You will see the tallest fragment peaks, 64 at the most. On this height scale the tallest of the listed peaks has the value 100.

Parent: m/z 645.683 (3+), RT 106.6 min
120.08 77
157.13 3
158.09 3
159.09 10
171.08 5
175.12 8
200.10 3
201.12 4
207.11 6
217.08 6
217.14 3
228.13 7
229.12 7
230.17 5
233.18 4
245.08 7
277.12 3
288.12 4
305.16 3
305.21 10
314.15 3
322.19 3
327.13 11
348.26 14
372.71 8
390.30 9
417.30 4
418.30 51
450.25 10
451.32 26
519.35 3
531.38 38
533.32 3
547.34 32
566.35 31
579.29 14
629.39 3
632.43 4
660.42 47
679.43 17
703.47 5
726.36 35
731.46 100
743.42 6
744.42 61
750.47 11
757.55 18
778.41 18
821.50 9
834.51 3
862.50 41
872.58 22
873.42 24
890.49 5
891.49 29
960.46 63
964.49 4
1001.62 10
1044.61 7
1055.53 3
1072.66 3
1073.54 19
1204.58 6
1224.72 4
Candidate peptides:
  [TMTpro]-LELAMLSFFEQFR, secure, 99%
Mods: a TMTpro tag on the N-terminus; Formula: C85[13C]7H140N18[15N]2O23S; Matched intensity: 58%; Cleavages seen: 12 of 12; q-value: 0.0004; Protein match: Exportin 7 (Xpo7, F1LQM9); Residues: 547-559; Observed mass: 1934.027 Da; Order not fixed by the main ion series: none
Annotated peaks:
  120.08 imm(F)
  158.09 y1-NH3
  175.12 y1
  201.12 int(LS)
  277.12 int(FE)
  305.16 y2-NH3
  305.21 cleaved tag
  322.19 y2
  390.30 a1
  418.30 b1
  450.25 y3
  519.35 a2
  547.34 b2
  579.29 y4
  632.43 a3
  660.42 b3
  703.47 a4
  726.36 y5
  731.46 b4
  834.51 a5
  862.50 b5
  873.42 y6
  960.46 y7
  1044.61 b7-H2O
  1055.53 y8-H2O
  1073.54 y8
  1204.58 y9

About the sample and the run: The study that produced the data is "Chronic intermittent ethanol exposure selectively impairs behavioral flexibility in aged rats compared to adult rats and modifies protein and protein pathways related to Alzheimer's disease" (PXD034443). The sample was taken from Rattus norvegicus. Sample conditions: material: hippocampus; time: young adult (8 weeks old at start); tmt mix: ethanol gavage and water gavage rats; fraction: 23. The peptides come from proteins digested with trypsin. Measured on Q Exactive HF.